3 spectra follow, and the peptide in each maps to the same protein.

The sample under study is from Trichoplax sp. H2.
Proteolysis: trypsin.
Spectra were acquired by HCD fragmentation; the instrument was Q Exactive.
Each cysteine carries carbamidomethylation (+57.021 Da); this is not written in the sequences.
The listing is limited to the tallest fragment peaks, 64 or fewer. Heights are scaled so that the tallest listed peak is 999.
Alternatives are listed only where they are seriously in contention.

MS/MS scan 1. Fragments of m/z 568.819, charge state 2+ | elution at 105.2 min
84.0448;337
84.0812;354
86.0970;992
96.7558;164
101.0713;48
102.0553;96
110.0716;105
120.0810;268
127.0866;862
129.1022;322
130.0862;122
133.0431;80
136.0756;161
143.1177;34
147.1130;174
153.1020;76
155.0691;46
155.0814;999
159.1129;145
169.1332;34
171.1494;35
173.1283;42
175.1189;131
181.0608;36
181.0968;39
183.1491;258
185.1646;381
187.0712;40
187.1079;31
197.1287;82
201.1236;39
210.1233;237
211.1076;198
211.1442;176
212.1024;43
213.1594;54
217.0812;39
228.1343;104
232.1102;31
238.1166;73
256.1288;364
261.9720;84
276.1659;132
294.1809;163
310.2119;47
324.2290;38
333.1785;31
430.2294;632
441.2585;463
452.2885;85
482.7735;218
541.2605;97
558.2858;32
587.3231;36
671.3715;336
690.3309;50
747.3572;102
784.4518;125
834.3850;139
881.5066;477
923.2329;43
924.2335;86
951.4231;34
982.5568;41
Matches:
- GPTPLLQPGEK (high, 99%)
Ions assigned: 147.1130: y1; 333.1785: y3; 430.2294: y4; 558.2858: y5; 671.3715: y6; 784.4518: y7; 881.5066: y8; 441.2585: y8²⁺; 982.5568: y9; 155.0814: b2; 256.1288: b3; 129.1022: y1-H2O; 130.0862: y1-NH3; 541.2605: y5-NH3; 482.7735: y9-H2O²⁺; 238.1166: b3-H2O; 127.0866: a2; 228.1343: a3; 183.1491: internal PL-CO; 187.0712: internal GE; 211.1442: internal PL; 324.2290: internal PLL; 452.2885: internal PLLQ; 84.0448: E-H2O immonium; 84.0812: K-NH3 immonium; 86.0970: L/I immonium; 101.0713: Q immonium; 102.0553: E immonium

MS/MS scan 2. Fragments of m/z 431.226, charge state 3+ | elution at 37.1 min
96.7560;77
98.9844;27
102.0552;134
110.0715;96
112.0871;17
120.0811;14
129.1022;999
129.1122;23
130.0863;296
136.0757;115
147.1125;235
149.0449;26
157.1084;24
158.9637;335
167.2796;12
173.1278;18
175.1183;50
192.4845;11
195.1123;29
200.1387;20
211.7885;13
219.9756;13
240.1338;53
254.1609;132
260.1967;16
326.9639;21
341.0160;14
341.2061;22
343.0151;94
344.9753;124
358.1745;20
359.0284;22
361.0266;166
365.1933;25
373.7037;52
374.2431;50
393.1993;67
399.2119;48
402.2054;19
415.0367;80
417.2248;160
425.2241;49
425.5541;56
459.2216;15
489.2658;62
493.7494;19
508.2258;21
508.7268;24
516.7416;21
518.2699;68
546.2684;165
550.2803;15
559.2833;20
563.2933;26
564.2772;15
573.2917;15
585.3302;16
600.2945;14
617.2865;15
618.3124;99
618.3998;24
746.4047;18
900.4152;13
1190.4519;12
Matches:
- RPYEKEDNLK (high, 99%)
Ions assigned: 147.1125: y1; 260.1967: y2; 374.2431: y3; 489.2658: y4; 618.3124: y5; 746.4047: y6; 373.7037: y6²⁺; 254.1609: b2; 417.2248: b3; 546.2684: b4; 402.2054: b6²⁺; 516.7416: b8²⁺; 129.1022: y1-H2O; 130.0863: y1-NH3; 600.2945: y5-H2O; 365.1933: y6-NH3²⁺; 559.2833: y9-H2O²⁺; 399.2119: b3-H2O; 393.1993: b6-H2O²⁺; 900.4152: b7-H2O; 508.2258: b8-NH3²⁺; 564.2772: b9-H2O²⁺; 129.1122: a1; 518.2699: a4; 425.2241: parent-H2O³⁺; 425.5541: parent-NH3³⁺; 102.0552: E immonium; 112.0871: R-NH3 immonium; 136.0757: Y immonium; 508.7268: b8-NH3²⁺+i

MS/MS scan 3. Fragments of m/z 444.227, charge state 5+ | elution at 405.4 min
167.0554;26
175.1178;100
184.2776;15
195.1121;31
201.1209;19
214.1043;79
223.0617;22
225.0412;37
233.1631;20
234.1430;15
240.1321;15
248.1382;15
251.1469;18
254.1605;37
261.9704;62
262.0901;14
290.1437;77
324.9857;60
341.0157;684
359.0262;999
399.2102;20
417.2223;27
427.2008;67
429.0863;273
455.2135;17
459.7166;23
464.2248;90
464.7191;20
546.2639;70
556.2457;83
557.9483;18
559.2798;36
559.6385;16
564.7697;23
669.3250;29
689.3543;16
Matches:
- RPYEKEDNLKQFLEHDR (high, 99%)
Ions assigned: 175.1178: y1; 290.1437: y2; 427.2008: y3; 214.1043: y3²⁺; 556.2457: y4; 669.3250: y5; 557.9483: y13³⁺; 254.1605: b2; 417.2223: b3; 546.2639: b4; 459.7166: b7²⁺; 399.2102: b3-H2O; 564.7697: b9-NH3²⁺

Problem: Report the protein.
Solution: EF-hand domain-containing family member C2 (TRIADDRAFT_56103, B3RTZ8, Trichoplax adhaerens).

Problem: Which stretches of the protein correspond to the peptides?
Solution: RPYEKEDNLK (213-222), RPYEKEDNLKQFLEHDR (213-229), GPTPLLQPGEK (289-299).

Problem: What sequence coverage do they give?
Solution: In residues: 28 of 751, or 4%.